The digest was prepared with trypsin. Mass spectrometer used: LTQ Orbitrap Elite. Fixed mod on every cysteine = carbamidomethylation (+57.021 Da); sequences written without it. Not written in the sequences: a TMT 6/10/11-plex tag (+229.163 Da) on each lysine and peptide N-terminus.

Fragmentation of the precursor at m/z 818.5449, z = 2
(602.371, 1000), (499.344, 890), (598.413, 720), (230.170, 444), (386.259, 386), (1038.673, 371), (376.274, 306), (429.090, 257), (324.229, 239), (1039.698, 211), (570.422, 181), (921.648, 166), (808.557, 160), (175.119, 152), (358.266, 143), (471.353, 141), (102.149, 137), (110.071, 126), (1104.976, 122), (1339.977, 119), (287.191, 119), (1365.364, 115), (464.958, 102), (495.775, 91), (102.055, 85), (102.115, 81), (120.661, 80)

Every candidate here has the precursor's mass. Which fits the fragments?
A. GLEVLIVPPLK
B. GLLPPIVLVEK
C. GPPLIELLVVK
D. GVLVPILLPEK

D
Number of matched b and y ions: 2 for A, 2 for B, 2 for C and 9 for D.

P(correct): 99%
Identified fragments:
| m/z | ion |
|---|---|
| 102.055 | immonium E |
| 230.170 | tag ion |
| 287.191 | b1 |
| 324.229 | internal-PIL |
| 358.266 | a2 |
| 376.274 | y1 |
| 386.259 | b2 |
| 471.353 | a3 |
| 499.344 | b3 |
| 570.422 | a4 |
| 598.413 | b4 |
| 602.371 | y3 |
| 808.557 | b6 |
| 921.648 | b7 |
| 1038.673 | y7 |